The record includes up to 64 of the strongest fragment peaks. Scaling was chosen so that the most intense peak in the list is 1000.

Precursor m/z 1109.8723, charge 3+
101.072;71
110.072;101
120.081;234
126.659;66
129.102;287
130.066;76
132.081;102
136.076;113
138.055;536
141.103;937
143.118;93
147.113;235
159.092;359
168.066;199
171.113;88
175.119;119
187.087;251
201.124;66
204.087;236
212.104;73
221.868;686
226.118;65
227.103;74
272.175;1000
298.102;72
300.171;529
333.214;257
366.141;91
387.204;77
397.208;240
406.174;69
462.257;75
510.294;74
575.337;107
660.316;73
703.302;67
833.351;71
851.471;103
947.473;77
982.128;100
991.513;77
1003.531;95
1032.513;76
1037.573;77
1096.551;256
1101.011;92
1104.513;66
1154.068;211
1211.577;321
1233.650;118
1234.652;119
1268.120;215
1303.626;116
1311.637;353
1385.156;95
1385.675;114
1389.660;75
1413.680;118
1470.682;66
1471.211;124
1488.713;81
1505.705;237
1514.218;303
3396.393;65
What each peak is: 147.113: y1 | 333.214: y3 | 462.257: y4 | 575.337: y5 | 1233.650: y11 | 1003.531: y17^2 | 1096.551: y19^2 | 1154.068: y20^2 | 1211.577: y21^2 | 1268.120: y22^2 | 1311.637: y23^2 | 1385.156: y24^2 | 1413.680: y25^2 | 1514.218: y27^2 | 300.171: b2 | 387.204: b3 | 129.102: y1-H2O | 1505.705: y27-NH3^2 | 272.175: a2 | 201.124: internal-SL | 227.103: internal-EP | 406.174: internal-SNGF | 101.072: Q immonium | 120.081: F immonium | 136.076: Y immonium | 159.092: W immonium | 1234.652: y11+i
Candidate: LWSNGFSLDDGELRPYNEPTNAQFLESVK with an M+1 precursor
Conf.: 90%
Elemental formula: C149H220N38O49
Explained intensity: 52%
Source protein: UBX domain-containing protein 2B (UBXN2B, Q14CS0)
Residues: 148-176
Residues the ladder does not order: L1-W2, G11-E12, L13-E18, P19-F24, S27-V28

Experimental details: The sample material stems from Homo sapiens. The sample: material: kidney tissue; method: LC-MS/MS, Q Exactive HF. enzyme=trypsin. Method used for fragmentation: HCD.